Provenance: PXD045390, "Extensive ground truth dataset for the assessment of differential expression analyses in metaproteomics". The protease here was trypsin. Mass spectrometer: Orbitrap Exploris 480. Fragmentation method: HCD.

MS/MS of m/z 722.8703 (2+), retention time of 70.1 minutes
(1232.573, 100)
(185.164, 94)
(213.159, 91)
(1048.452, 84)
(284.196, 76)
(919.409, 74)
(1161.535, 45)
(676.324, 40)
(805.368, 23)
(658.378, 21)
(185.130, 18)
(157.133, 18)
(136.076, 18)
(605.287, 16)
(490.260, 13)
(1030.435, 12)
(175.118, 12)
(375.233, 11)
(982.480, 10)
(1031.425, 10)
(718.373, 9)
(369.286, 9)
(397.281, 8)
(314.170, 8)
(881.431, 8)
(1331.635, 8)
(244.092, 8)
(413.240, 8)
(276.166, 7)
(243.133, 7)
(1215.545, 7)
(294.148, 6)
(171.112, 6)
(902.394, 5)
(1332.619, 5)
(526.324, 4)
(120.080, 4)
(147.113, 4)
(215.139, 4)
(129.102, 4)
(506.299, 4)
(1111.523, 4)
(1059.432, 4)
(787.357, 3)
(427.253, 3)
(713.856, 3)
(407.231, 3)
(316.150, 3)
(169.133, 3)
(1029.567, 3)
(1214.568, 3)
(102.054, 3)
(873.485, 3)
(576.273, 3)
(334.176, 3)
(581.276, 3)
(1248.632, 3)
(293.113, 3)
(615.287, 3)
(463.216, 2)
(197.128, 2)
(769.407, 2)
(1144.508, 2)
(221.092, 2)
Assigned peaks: immonium E at 102.05 | VA internal at 171.11 | y1 at 175.12 | a2 at 185.16 | b2 at 213.16 | LE-28 internal at 215.14 | LE internal at 243.13 | EN internal at 244.09 | y2 at 276.17 | b3 at 284.20 | ALE internal at 314.17 | DVT internal at 316.15 | a4 at 369.29 | y3 at 375.23 | b4 at 397.28 | VALE internal at 413.24 | y4 at 490.26 | b5 at 526.32 | y10^2+ at 581.28 | y5 at 605.29 | y6 at 676.32 | precursor-18^2+ at 713.86 | b7 at 769.41 | y7-18 at 787.36 | y7 at 805.37 | y8 at 919.41 | y9-18 at 1030.44 | y9-17 at 1031.43 | y9 at 1048.45 | y10-17 at 1144.51 | y10 at 1161.54 | y11-18 at 1214.57 | y11-17 at 1215.55 | y11 at 1232.57 | y12 at 1331.64
Candidates:
1) IVALENEADDVTR	99%
Mods: none
Theoretical neutral mass: 1443.7205 Da
Precursor error: +3.8 ppm
Explained intensity: 82%
Backbone bonds with an ion: 12 of 12
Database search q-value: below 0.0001
Precursor neutral mass: 1443.726 Da